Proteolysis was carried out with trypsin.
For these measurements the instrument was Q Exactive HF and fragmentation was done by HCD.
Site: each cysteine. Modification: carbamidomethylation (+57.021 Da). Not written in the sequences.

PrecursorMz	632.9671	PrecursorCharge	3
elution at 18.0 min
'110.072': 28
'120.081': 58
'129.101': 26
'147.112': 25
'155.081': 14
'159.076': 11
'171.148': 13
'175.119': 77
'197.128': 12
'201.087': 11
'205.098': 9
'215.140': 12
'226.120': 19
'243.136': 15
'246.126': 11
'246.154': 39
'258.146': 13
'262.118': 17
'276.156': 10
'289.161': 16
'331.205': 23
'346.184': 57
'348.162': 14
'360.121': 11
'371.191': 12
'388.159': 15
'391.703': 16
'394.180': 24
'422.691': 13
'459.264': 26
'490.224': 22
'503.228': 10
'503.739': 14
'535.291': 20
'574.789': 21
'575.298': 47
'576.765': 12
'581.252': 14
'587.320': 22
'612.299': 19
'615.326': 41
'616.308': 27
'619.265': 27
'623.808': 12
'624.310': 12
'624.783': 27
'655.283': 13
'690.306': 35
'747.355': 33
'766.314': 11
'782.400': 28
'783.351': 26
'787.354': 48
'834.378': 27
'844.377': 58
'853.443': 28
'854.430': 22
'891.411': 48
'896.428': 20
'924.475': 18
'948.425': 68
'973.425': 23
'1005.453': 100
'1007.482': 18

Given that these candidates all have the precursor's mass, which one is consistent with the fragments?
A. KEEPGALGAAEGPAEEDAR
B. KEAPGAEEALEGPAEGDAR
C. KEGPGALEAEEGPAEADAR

A; KEEPGALGAAEGPAEEDAR. Matched b and y ions stand at 16 for A, 3 for B and 6 for C.

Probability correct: 99%
Assigned peaks:
* 175.119 = y1
* 246.154 = y2
* 258.146 = b2
* 391.703 = b8(2+)
* 394.180 = y7(2+)
* 422.691 = y8(2+)
* 490.224 = y4
* 612.299 = b6
* 619.265 = y5
* 690.306 = y6
* 747.355 = y16-NH3(2+)
* 782.400 = b8
* 787.354 = y7
* 844.377 = y8
* 853.443 = b9
* 924.475 = b10
* 973.425 = y9